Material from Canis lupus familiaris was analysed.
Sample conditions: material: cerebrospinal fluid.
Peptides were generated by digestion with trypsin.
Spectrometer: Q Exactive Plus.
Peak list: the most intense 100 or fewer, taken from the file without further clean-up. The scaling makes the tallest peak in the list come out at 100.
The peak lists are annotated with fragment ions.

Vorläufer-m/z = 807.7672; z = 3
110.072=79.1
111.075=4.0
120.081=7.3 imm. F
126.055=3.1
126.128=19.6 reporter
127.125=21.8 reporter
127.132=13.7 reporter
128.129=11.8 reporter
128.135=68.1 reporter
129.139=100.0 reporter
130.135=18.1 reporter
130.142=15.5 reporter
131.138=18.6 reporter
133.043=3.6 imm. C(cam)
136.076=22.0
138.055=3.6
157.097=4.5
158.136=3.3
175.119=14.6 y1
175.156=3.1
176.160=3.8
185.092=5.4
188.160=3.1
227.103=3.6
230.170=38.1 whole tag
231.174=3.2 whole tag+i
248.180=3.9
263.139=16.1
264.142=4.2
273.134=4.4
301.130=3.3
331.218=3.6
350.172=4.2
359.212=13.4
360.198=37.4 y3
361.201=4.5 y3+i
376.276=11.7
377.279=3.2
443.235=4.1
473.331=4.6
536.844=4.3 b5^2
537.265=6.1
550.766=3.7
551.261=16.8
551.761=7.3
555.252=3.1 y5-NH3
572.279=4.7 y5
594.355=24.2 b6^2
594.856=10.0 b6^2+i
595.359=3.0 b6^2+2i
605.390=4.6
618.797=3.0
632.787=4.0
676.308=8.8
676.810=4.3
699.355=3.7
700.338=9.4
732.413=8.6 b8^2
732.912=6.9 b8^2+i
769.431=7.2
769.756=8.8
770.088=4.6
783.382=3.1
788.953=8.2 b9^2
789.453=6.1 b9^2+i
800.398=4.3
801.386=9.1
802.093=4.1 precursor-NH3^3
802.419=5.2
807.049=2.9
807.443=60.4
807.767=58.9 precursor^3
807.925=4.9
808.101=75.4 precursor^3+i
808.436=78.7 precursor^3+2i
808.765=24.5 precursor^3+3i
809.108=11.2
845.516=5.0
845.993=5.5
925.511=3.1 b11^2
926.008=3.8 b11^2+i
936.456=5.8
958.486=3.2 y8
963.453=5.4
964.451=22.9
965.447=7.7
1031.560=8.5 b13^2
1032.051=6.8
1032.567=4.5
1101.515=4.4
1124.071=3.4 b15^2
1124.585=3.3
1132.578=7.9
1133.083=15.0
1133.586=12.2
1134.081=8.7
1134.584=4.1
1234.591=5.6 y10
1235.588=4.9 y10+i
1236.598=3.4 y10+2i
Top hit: DLK[TMT6plex]K[TMT6plex]EDFELLC[Carbamidomethyl]PDGQR (confident)
Mods: a TMT 6/10/11-plex tag on K3, a TMT 6/10/11-plex tag on K4 and carbamidomethylation on C11
Monoisotopic mass: 2420.2775 Da
Error: +0.9 ppm
Cleavages seen: 7 of 15